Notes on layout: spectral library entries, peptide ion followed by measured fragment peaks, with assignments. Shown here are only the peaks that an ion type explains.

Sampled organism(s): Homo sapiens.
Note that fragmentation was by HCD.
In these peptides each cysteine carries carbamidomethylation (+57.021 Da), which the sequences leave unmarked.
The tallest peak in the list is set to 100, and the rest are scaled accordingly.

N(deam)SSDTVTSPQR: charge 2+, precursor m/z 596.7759
588.310 100% (y5) / 687.379 38% (y6) / 487.263 33% (y4) / 400.228 31% (y3) / 788.428 31% (y7) /
203.066 20% (b2) / 175.119 19% (y1) / 175.071 15% (a2) / 903.445 13% (y8) / 488.160 12% (b5-H2O) /
387.113 12% (b4-H2O) / 272.087 11% (b3-H2O) / 405.124 11% (b4) / 101.071 10% (imm Q) / 201.123 6% (internal-TV) /
304.113 6% (internal-SDT) / 990.470 5% (y9) / 506.174 5% (b5) / 588.223 5% (b6-NH3) / 587.229 5% (b6-H2O) /
286.104 4% (internal-SDT-H2O) / 775.318 4% (b8-H2O) / 157.108 3% (y1-H2O) / 199.070 3% (internal-DT-H2O) / 385.711 3% (y7-H2O(2+)) /
217.083 3% (internal-DT) / 290.098 3% (b3)
How sure: confident, 99%

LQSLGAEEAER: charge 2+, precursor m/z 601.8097
961.471 100% (y9) / 761.352 53% (y7) / 242.153 32% (b2) / 874.437 25% (y8) / 329.186 13% (b3) /
225.126 12% (b2-NH3) / 311.175 11% (b3-H2O) / 536.265 9% (y10-H2O(2+)) / 704.333 9% (y6) / 504.247 8% (y4) /
633.291 8% (y5) / 175.121 8% (y1) / 375.203 6% (y3) / 592.808 3% (precursor-H2O(2+)) / 173.131 2% (internal-SL-CO) /
1089.523 2% (y10) / 216.100 2% (internal-QS) / 312.158 2% (b3-NH3) / 304.164 1% (y2) / 201.127 1% (internal-SL)
How sure: confident, 99%